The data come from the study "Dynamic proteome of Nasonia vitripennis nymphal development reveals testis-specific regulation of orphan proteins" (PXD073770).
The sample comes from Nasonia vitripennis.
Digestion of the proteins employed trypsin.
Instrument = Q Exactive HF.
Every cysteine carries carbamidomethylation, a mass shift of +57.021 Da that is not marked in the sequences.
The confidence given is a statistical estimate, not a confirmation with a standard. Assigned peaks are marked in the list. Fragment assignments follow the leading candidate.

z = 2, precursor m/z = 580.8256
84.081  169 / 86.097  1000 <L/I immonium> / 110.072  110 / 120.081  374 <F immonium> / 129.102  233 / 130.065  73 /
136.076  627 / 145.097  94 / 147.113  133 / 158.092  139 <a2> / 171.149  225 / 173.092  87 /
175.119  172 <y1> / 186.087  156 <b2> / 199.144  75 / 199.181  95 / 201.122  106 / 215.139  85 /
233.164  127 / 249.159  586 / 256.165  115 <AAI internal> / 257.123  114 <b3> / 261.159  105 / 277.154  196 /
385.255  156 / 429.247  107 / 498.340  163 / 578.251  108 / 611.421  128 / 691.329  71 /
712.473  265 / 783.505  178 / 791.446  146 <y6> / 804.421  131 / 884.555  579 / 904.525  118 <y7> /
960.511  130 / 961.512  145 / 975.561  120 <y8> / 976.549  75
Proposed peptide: NAAINFLELR
Conf.: highly likely
Other possibilities: n/a
Formula: C52H85N15O15; Theoretical neutral mass: 1159.6350 Da; Share of listed intensity explained: 31%; Protein: Serine/threonine-protein kinase ULK3 (A0A7M7Q315); Residues: 378-387; Observed mass: 1159.637 Da; Order taken from the database: N1-A2, N5-L9
Likely also present: YLTATLLPIR, charge 2, m/z 580.85; its peaks: b2 277.15, y3 385.26, y4 498.34, y5 611.42, y6 712.47, y7 783.51, y8 884.56